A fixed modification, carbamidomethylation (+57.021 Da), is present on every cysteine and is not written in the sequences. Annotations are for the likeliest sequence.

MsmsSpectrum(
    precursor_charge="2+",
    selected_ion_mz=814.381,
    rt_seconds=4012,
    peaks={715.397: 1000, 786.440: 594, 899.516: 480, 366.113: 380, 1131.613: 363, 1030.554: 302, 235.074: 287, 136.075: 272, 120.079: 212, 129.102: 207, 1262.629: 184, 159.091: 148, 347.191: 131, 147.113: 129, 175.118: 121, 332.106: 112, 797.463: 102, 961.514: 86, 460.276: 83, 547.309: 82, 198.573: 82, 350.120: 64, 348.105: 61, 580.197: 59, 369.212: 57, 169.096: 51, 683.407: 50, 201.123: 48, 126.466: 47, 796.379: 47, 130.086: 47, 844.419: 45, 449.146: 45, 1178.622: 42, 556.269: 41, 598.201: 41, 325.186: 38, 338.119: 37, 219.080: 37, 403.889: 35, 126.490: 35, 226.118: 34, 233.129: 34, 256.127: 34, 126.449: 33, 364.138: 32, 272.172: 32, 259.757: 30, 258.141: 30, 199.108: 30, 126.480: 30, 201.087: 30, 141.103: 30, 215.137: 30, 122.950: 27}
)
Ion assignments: 129.102: y(1)-H2O | 130.086: y(1)-NH3 | 141.103: AP-CO internal | 147.113: y(1) | 169.096: AP internal | 201.087: AE internal | 201.123: SL internal | 219.080: SM internal | 235.074: b(2) | 256.127: PAS internal | 258.141: y(2)-H2O | 332.106: SMM-H2O internal | 338.119: a(3) | 347.191: y(3) | 348.105: b(3)-H2O | 350.120: SMM internal | 366.113: b(3) | 369.212: PASL internal | 460.276: y(4) | 547.309: y(5) | 580.197: b(5)-H2O | 598.201: b(5) | 715.397: y(7) | 786.440: y(8) | 899.516: y(9) | 1030.554: y(10) | 1131.613: y(11) | 1262.629: y(12)
Suggested sequence: M(+15.99)SMMTMLAPASLAEK (65%) or MSM(+15.99)MTMLAPASLAEK (30%)
Protein match: 5'-deoxynucleotidase (SMACR_01136, A0A8S8ZU13)
Position in protein: 89-103
Species: Sordaria macrospora

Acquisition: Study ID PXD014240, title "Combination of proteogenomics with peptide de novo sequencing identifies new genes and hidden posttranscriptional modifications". The sample is from Sordaria macrospora. Experimental condition: strain: R19027 (wild type); genotype: wild type; genome: PRJNA391581; material: mycelium; time: 7 days; medium: BMM liquid medium; method: trypsin digestion, pH 8. Proteolysis was carried out with trypsin.